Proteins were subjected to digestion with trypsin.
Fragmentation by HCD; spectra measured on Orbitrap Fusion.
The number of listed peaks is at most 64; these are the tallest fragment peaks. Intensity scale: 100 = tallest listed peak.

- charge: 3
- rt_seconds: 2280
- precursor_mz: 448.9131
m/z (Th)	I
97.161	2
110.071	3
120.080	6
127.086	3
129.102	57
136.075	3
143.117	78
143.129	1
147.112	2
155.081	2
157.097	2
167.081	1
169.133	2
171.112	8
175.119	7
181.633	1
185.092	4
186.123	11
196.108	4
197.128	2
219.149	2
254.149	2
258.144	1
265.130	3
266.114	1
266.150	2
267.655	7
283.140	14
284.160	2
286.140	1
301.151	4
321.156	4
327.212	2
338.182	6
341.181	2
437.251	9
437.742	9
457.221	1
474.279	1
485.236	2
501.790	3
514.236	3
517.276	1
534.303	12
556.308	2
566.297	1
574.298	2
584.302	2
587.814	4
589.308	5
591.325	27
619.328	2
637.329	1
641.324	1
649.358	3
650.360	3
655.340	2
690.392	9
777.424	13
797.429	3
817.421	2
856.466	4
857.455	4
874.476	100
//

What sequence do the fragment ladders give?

From precursor m/z 448.9131 and charge 3+, the neutral mass comes to 1343.717 Da.

Stepping through the y ions from the C-terminus, beginning from water plus a proton (19.018):
y1 175.119: +156.101 = R
y2 338.182: +163.063 = Y
y3 437.251: +99.069 = V
y4 534.303: +97.052 = P
y5 591.325: +57.022 = G
y6 690.392: +99.067 = V
y7 777.424: +87.032 = S
y8 874.476: +97.052 = P
From the last y ion up to MH+: 470.25 = a gap (residues unknown)

We read the b series from the N-terminus, starting from a proton (1.007):
b2 171.112: +170.105 = possibly A + V, or G + L/I (order not shown)
b3 286.140: +115.028 = D
b ion 655.340: +369.200 = a gap (residues unknown)

Given the precursor mass, the b ion at 286.140 and the y ion at 874.476 break bonds that are 185.12 apart: possibly G + K (order not shown)

The steps fix <170.105>D<185.12>PSVGPVYR, where a mass stands for residues that they leave open.

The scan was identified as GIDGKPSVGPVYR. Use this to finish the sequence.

The gap of 170.105 is GI, calculated 170.106.
The gap of 185.12 is GK, calculated 185.116.
Calculated mass 1343.720 Da; observed 1343.717 Da.

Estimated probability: 0.99
Peak annotations:
mz,ion
874.48,y8
143.12,a2
129.10,internal VG-CO
591.33,y5
777.42,y7
534.30,y4
186.12,internal GK
437.25,y3
690.39,y6
437.74,y8(2+)
171.11,b2
175.12,y1
267.66,y4(2+)
338.18,y2
856.47,y8-H2O
185.09,internal PS
301.15,internal DGK
321.16,y2-NH3
857.46,y8-NH3
587.81,y11(2+)
136.08,immonium Y
127.09,internal GP-CO
501.79,y9(2+)
266.15,internal PSV-H2O
169.13,internal PV-CO
155.08,internal GP
574.30,y5-NH3
655.34,b7
341.18,internal PSVG
197.13,internal PV
157.10,internal VG
254.15,internal VGP
284.16,internal PSV
167.08,internal PS-H2O
517.28,y4-NH3
286.14,b3
637.33,b7-H2O
258.14,a3